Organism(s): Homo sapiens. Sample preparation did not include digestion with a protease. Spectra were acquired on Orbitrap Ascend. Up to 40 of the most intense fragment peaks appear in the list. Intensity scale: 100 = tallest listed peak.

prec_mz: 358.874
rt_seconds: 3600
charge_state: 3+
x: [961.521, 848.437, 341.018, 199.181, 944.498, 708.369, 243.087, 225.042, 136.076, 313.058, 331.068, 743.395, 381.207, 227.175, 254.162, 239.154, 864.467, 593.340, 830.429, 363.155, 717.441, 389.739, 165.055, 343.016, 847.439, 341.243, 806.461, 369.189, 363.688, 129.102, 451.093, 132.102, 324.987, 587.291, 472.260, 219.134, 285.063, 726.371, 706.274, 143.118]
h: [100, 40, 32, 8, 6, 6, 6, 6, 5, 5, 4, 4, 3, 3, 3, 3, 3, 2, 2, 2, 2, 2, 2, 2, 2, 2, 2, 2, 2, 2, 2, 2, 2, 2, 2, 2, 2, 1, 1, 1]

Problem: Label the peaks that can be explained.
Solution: [(132.102, "y1 +L"), (219.134, "y2 +S"), (593.340, "y5 +AFR"), (708.369, "y6 +D"), (864.467, "y7 +R"), (961.521, "y8 +P"), (472.260, "b8^2+"), (847.439, "y7-NH3"), (944.498, "y8-NH3"), (254.162, "internal PR"), (369.189, "internal PRD"), (587.291, "internal PRDAF"), (743.395, "internal PRDAFR")]

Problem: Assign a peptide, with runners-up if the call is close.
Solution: IPRDAFRSL, 99%

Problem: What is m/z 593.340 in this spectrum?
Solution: Peak at m/z 593.340, assigned y5: the last 5 residues (AFRSL), charge 1+.

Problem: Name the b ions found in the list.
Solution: b8.